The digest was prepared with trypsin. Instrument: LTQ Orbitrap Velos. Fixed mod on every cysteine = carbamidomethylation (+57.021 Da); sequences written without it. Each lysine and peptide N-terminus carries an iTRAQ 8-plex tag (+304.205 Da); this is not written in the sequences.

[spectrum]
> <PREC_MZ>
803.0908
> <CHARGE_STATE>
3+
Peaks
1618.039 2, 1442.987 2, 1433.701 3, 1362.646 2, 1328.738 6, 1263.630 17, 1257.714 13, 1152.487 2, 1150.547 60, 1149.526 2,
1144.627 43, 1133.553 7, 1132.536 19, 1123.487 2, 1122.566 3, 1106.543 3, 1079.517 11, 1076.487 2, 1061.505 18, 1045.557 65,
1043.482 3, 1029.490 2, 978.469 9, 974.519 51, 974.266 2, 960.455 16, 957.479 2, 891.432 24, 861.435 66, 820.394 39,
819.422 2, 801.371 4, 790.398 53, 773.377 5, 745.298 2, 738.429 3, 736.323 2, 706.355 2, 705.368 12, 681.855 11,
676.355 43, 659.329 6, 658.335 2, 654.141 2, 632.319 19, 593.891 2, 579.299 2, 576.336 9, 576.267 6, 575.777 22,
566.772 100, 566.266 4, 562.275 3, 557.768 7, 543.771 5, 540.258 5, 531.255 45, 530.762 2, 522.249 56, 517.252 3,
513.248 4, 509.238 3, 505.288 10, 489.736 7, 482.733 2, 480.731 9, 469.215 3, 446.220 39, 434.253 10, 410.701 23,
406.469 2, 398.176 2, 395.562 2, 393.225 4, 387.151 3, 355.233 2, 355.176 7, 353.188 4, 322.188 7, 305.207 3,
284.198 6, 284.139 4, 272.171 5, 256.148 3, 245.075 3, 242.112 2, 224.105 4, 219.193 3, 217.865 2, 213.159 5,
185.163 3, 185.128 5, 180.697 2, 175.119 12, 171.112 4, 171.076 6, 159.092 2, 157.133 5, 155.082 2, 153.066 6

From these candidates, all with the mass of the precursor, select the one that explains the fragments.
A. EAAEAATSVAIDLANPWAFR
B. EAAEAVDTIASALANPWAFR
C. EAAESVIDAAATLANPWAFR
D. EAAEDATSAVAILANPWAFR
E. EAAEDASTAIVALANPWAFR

E, i.e. EAAEDASTAIVALANPWAFR.

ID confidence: very high, 99%
Interpreted peaks: 861.435 y7; 1045.557 y9; 1150.547 b9; 790.398 y6; 974.519 y8; 1144.627 y10; 676.355 y5; 820.394 b5; 891.432 b6; 1132.536 b9-H2O; 1061.505 b8-H2O; 1263.630 b10; 960.455 b7-H2O; 1257.714 y11; 175.119 y1; 705.368 b4; 1079.517 b8; 434.253 b1; 505.288 b2; 978.469 b7; 576.336 b3; 355.176 int PWA; 322.188 y2; 284.198 int AIV; 1328.738 y12; 659.329 y5-NH3; 773.377 y6-NH3; 157.133 int AI-CO; 185.128 int AI; 213.159 int IV; 393.225 y3; 284.139 int PW; 171.112 int VA; 387.151 int AAED; 185.163 int IV-CO; 562.275 y4-NH3; 469.215 int ANPW; 245.075 int ED; 957.479 y8-NH3; 579.299 y4; 159.092 immonium W; 355.233 int AIVA